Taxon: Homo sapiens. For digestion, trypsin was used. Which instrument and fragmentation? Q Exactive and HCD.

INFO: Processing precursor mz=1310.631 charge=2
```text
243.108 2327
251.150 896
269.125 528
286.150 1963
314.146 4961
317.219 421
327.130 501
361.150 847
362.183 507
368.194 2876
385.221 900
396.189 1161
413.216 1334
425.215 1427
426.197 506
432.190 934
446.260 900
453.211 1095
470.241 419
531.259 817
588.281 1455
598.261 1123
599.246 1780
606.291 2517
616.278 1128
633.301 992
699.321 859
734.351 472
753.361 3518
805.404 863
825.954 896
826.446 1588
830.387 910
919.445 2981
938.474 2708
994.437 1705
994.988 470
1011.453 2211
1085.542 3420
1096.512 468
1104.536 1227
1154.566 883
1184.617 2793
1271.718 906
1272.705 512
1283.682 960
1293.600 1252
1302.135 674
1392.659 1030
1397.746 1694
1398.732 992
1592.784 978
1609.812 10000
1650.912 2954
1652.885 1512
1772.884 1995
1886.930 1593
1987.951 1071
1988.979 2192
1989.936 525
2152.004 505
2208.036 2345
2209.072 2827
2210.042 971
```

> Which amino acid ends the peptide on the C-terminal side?
K, that is, lysine.

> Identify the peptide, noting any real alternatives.
GANAVGYTNYPDNVVFK(+57.02)FC(+57.02)EVAK 90%

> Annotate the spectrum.
b3: 243.11
a4: 286.15
b4: 314.15
y3: 317.22
int. PDN: 327.13
a5: 385.22
b5-NH3: 396.19
b5: 413.22
int. PDNV: 426.20
y4: 446.26
b6-NH3: 453.21
b6: 470.24
y5-H2O: 588.28
y5: 606.29
b7-NH3: 616.28
b7: 633.30
b8: 734.35
y6: 753.36
y13^2: 805.40
b9-H2O: 830.39
y7: 938.47
b10-NH3: 994.44
b10: 1011.45
y8: 1085.54
y18^2: 1104.54
y9: 1184.62
y10: 1283.68
precursor-NH3^2: 1302.14
y11: 1397.75
y13-NH3: 1592.78
y13: 1609.81
y14: 1772.88
y15: 1886.93
y16: 1987.95
y18: 2208.04

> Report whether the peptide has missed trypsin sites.
None.

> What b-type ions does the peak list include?
b3, b4, b5, b6, b7, b8 and b10.